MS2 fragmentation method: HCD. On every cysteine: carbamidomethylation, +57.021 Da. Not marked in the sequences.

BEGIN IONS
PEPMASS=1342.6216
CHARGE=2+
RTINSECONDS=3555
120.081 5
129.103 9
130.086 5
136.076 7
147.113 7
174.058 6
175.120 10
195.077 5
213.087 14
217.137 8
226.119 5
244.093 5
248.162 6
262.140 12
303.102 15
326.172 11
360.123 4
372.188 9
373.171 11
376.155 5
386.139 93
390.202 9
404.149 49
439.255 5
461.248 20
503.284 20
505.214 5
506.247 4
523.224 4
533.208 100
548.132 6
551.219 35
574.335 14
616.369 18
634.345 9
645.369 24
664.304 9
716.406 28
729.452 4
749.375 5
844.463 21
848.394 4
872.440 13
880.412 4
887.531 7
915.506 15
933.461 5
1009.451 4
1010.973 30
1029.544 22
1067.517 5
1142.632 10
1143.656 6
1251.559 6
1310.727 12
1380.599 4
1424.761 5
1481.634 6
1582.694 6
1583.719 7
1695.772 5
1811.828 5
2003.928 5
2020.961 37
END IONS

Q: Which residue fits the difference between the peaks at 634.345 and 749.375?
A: A gap of 115.030 fits aspartate (D), residue mass 115.027.

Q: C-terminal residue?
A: Lysine, written K.

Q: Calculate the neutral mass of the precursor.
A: Take the m/z, subtract 1.00728, multiply what remains by 2, and you get 2683.229 Da.

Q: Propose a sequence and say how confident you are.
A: {"[Acetyl]-METFIPIDLTTENQEMDKEETK": "confident"}

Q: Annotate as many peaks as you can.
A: 120.081: immonium F, 129.103: y1-H2O, 130.086: y1-NH3, 147.113: y1, 174.058: b1, 244.093: internal EN, 248.162: y2, 303.102: b2, 326.172: internal PID, 373.171: internal DKE, 376.155: a3, 386.139: b3-H2O, 404.149: b3, 439.255: internal IPID, 506.247: y4, 523.224: a4, 533.208: b4-H2O, 551.219: b4, 634.345: y5, 664.304: b5, 749.375: y6, 848.394: y14++, 880.412: y7, 1009.451: y8, 1010.973: y17++, 1067.517: y18++, 1251.559: y10, 1380.599: y11, 1481.634: y12, 1582.694: y13, 1695.772: y14, 2003.928: y17-NH3, 2020.961: y17

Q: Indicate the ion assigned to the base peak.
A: The annotation at m/z 533.208 is b4-H2O, which stands for the first 4 residues (METF), charge 1+ after loss of water.

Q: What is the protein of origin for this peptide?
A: Dynein axonemal heavy chain 14 (DNAH14, Q0VDD8), residues 178 to 199.

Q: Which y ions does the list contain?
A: y1, y2, y4, y5, y6, y7, y8, y10, y11, y12, y13, y14, y17 and y18.